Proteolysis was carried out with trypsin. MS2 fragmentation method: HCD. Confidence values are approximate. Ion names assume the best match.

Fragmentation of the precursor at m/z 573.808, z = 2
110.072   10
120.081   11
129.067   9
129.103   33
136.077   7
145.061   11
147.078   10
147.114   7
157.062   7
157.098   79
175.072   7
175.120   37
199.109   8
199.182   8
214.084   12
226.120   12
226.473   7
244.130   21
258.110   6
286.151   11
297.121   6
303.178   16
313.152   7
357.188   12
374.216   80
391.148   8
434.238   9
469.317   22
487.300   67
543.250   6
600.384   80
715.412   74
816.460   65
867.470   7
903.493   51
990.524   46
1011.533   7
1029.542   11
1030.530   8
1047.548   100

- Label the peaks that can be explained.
  a2 (129.103), int(GS) (145.061), int(SS-CO) (147.078), int(SS-H2O) (157.062), b2 (157.098), int(SS) (175.072), y1 (175.120), b3-H2O (226.120), b3 (244.130), y2-NH3 (286.151), y2 (303.178), b4-H2O (313.152), y3-NH3 (357.188), y3 (374.216), int(SSTD) (391.148), y4 (487.300), y5 (600.384), y6 (715.412), y7 (816.460), y8 (903.493), y9 (990.524), y10-H2O (1029.542), y10 (1047.548)

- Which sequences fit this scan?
    VGSSTDLIAQR (99%)

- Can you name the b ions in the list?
  b2 and b3.